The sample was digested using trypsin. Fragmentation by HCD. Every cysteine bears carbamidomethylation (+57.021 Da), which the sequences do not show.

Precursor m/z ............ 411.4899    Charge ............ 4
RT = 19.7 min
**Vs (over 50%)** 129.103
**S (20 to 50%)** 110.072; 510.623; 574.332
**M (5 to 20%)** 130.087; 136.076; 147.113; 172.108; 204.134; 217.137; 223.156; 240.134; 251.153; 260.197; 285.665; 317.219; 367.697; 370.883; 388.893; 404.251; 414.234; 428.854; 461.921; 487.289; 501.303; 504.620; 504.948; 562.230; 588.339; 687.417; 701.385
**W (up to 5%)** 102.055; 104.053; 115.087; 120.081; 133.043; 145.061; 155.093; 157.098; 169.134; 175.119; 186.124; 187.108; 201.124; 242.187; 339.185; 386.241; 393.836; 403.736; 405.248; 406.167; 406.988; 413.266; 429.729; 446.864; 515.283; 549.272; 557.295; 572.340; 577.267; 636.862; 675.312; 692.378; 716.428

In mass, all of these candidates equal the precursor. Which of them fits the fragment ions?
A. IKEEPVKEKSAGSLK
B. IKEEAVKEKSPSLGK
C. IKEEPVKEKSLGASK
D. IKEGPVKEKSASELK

The answer is B. Ion matches (b and y): 10 for A, 14 for B, 6 for C and 8 for D.

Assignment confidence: secure, 99%
Fragment ions:
| m/z | ion |
|---|---|
| 147.113 | y1 |
| 204.134 | y2 |
| 317.219 | y3 |
| 404.251 | y4 |
| 501.303 | y5 |
| 251.153 | y5^2+ |
| 588.339 | y6 |
| 716.428 | y7 |
| 487.289 | y9^2+ |
| 572.340 | y11^2+ |
| 636.862 | y12^2+ |
| 701.385 | y13^2+ |
| 510.623 | y14^3+ |
| 242.187 | b2 |
| 129.103 | y1-H2O |
| 130.087 | y1-NH3 |
| 186.124 | y2-H2O |
| 187.108 | y2-NH3 |
| 386.241 | y4-H2O |
| 285.665 | y6-H2O^2+ |
| 414.234 | y8-H2O^2+ |
| 692.378 | y13-H2O^2+ |
| 406.988 | prec-H2O^4+ |
| 102.055 | immonium E |